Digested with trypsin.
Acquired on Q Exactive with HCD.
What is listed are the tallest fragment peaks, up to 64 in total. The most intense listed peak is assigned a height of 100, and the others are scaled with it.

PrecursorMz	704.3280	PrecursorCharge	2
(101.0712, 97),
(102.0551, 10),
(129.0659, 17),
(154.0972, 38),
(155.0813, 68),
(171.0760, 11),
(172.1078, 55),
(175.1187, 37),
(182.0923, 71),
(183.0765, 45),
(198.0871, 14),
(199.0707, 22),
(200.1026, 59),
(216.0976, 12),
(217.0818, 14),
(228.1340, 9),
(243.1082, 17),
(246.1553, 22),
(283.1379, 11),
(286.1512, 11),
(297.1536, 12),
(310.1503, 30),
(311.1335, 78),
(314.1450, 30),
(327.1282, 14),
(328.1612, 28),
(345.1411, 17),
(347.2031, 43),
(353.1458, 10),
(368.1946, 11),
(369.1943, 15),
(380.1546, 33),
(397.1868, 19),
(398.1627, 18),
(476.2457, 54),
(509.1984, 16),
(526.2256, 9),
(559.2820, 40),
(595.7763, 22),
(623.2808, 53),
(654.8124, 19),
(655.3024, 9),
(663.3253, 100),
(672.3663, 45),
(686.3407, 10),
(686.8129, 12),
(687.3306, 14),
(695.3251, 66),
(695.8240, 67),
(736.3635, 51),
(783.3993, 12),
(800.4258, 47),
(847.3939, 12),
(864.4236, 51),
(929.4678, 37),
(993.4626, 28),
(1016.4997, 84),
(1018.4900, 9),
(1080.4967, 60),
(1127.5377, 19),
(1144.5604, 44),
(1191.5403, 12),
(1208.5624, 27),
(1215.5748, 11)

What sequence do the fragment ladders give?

Precursor at m/z 704.3280 and 2+, hence neutral mass 1406.641 Da.

y series read C-terminus first; origin at water plus a proton (19.018):
y1 175.1187: +156.1009 = R
y2 246.1553: +71.0366 = A
y3 347.2031: +101.0478 = T
y4 476.2457: +129.0426 = E
y5 623.2808: +147.0351 = M(+15.99)
y6 736.3635: +113.0827 = L/I
y7 864.4236: +128.0601 = Q
y8 993.4626: +129.0390 = E
y9 1080.4967: +87.0341 = S
y10 1208.5624: +128.0657 = Q
Delta mass, final y ion to intact peptide (MH+): 199.09 = maybe A + Q; order not shown

b ions read from the N-terminal end; the starting point is a proton (1.007):
b2 200.1026: +199.0953 = maybe A + Q; order not shown
b3 328.1612: +128.0586 = Q

Reading, N- to C-terminus: {199.0953}QSEQLM(+15.99)ETAR (unresolved stretches are given as masses). L stands for leucine or isoleucine, which have the same mass.

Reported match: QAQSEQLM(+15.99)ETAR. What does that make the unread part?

199.0953 Da is QA, whose residues add up to 199.096.
Its calculated mass is 1406.646 Da, and the precursor gives 1406.641.

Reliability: 99%
Fragment ions: a1 101.0712 | Imm-E 102.0551 | a2 172.1078 | y1 175.1187 | b2-H2O 182.0923 | b2-NH3 183.0765 | internal QS-H2O 198.0871 | internal SE-H2O 199.0707 | b2 200.1026 | internal QS 216.0976 | internal SE 217.0818 | y2 246.1553 | b3-H2O 310.1503 | b3-NH3 311.1335 | internal QSE-H2O 327.1282 | b3 328.1612 | internal QSE 345.1411 | y3 347.2031 | b4-H2O 397.1868 | b4-NH3 398.1627 | y4 476.2457 | b5-H2O 526.2256 | y5-CH4SO 559.2820 | y10-H2O²⁺ 595.7763 | y5 623.2808 | y6-CH4SO 672.3663 | precursor-H2O²⁺ 695.3251 | precursor-H2O²⁺ isotope 695.8240 | y6 736.3635 | y7-CH4SO 800.4258 | y7-NH3 847.3939 | y7 864.4236 | y8-CH4SO 929.4678 | y8 993.4626 | y9-CH4SO 1016.4997 | y9 1080.4967 | y10-CH4SO 1144.5604 | y10 1208.5624